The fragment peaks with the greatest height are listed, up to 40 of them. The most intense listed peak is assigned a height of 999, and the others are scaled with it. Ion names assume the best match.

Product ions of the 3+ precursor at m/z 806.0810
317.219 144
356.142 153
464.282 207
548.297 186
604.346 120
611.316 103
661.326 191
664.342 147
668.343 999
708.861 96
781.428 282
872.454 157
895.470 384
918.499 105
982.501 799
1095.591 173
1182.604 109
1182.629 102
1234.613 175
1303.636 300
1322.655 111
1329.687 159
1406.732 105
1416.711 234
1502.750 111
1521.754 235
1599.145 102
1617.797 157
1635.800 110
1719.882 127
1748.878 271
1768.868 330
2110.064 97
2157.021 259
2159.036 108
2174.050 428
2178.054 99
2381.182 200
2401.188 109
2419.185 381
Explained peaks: 317.219 is y3, 356.142 is int. PEE, 464.282 is y4, 548.297 is y10++, 604.346 is y6-CH4SO, 611.316 is y5, 661.326 is b12++, 668.343 is y6, 708.861 is b13-H2O++, 781.428 is y7, 872.454 is b7, 895.470 is y8, 918.499 is y9-CH4SO, 982.501 is y9, 1095.591 is y10, 1182.629 is y11, 1234.613 is b11, 1303.636 is b12-H2O, 1329.687 is y12, 1416.711 is b13-H2O, 1521.754 is b14, 1617.797 is b15-H2O, 1635.800 is b15, 1748.878 is b16, 2157.021 is b20
Proposed peptide: LKPEEFQGGTFSISNLGM(ox)FGIK
ID confidence: secure
Formula: C110H170N26O33S | Calculated monoisotopic mass: 2415.2144 Da | Precursor mass error: +2.8 ppm | Share of listed intensity explained: 70% | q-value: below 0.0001 | From protein: Acetyltransferase component of pyruvate dehydrogenase complex (CCNA_01803, A0A0H3C893) | Position in protein: 336-357 | Species: Caulobacter vibrioides | Observed mass: 2415.221 Da | Stretches of unproven order: L1-Q7, G8-T10, I21-K22

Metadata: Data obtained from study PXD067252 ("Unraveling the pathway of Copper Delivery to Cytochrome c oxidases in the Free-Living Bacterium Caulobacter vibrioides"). Sample origin: Caulobacter vibrioides NA1000. The sample: strain: NA1000; material: whole cells. The proteins had been digested by trypsin. The mass spectrometer used for acquisition was timsTOF Pro.